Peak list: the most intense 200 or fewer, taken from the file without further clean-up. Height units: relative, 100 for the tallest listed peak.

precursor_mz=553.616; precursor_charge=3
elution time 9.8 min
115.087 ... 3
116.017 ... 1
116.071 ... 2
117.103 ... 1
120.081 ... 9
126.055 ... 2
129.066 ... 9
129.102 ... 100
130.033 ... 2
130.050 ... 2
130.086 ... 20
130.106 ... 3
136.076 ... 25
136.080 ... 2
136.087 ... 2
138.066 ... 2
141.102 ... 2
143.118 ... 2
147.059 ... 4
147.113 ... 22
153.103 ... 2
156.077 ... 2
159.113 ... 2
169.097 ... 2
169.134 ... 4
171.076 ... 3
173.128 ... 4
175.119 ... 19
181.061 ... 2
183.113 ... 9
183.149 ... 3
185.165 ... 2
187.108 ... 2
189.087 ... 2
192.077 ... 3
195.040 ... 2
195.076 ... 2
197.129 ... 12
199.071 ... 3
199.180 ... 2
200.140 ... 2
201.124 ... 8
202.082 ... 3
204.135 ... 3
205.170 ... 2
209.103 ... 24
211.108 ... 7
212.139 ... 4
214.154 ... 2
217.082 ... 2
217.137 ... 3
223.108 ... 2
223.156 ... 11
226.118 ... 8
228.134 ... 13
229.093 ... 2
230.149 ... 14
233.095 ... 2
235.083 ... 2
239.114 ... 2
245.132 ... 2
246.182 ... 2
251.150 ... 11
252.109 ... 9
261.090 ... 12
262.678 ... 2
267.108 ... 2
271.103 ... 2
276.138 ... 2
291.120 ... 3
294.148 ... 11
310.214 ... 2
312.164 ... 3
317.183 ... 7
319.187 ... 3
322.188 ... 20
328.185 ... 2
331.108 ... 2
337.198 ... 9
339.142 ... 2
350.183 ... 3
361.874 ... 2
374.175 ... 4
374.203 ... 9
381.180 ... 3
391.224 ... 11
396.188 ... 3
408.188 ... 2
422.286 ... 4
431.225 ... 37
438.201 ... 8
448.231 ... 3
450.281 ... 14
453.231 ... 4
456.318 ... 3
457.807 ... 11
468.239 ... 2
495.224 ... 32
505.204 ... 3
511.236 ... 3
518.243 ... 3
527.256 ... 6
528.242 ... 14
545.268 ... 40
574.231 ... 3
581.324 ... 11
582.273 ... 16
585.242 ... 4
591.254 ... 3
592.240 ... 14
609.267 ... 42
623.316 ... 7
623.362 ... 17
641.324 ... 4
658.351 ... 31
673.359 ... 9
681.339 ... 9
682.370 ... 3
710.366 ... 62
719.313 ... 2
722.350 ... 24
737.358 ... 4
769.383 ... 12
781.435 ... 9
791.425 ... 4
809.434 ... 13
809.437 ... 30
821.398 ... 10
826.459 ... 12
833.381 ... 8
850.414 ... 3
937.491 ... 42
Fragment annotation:
147.11	y1
294.15	y2
381.18	y3
438.20	y4
495.22	y5
609.27	y6
722.35	y7
850.41	y8
200.14	b2
337.20	b3
450.28	b4
581.32	b5
710.37	b6
809.43	b7
937.49	b8
129.10	y1-H2O
130.09	y1-NH3
230.15	y2-CH4SO
276.14	y2-H2O
317.18	y3-CH4SO
374.20	y4-CH4SO
431.23	y5-CH4SO
545.27	y6-CH4SO
591.25	y6-H2O
592.24	y6-NH3
658.35	y7-CH4SO
833.38	y8-NH3
183.11	b2-NH3
319.19	b3-H2O
791.43	b7-H2O
422.29	a4
682.37	a6
781.44	a7
202.08	int. GGS
229.09	int. NGG
322.19	int. AHI
374.18	int. IME
453.23	int. AHIM
511.24	int. HIME
Hits:
* KAHIMEVQINGGSM[Oxidation]K (firm, 99%)
Mods: oxidation on M14 | Formula: C69H119N21O22S2 | Theoretical neutral mass: 1657.8280 Da | Intensity explained: 56% | Bonds covered: 13 of 14 | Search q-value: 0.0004 | Protein match: 60S ribosomal protein L3 (PF3D7_1027800, Q8IJC6) | Location: 172-186 | Measured neutral mass: 1657.826 Da

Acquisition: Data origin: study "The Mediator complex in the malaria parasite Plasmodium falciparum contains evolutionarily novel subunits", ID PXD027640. The specimen is from Plasmodium falciparum 3D7. Sample details: strain: 3D7; genotype: PfMed31 HA-tagged; treatment: bait: PfMed31-HA. The proteins underwent trypsin digestion. These spectra were measured on Q Exactive.